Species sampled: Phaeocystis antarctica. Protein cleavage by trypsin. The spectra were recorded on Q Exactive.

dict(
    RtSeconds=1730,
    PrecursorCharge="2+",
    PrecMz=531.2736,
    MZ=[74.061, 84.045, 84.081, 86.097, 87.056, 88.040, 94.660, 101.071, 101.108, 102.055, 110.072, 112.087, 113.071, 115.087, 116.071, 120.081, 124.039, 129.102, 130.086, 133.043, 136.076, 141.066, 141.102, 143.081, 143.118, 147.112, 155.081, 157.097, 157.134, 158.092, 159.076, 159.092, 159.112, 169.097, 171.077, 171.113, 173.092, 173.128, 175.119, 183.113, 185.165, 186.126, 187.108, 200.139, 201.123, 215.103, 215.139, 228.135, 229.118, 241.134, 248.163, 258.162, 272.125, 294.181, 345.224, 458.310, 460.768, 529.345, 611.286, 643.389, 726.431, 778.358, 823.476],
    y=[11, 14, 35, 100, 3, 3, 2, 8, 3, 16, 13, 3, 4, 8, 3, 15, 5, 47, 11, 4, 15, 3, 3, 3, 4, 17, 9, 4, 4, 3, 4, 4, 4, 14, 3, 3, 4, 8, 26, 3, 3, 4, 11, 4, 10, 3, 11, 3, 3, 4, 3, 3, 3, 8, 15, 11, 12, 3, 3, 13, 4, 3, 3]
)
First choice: VDGM[Oxidation]NALAVR
Confidence: firm
Modifications: oxidation on M4
Molecular formula: C43H76N14O15S
Monoisotopic mass: 1060.5335 Da
Order taken from the database: V1-D2, A8-V9
Ions assigned: {"86.097": "Imm-L/I", "87.056": "Imm-N", "88.040": "Imm-D", "112.087": "Imm-R-NH3", "158.092": "y1-NH3+", "175.119": "y1+", "187.108": "a2+", "215.103": "b2+", "272.125": "b3+", "345.224": "y3+", "458.310": "y4+", "529.345": "y5+", "643.389": "y6+", "726.431": "y7-CH4SO+"}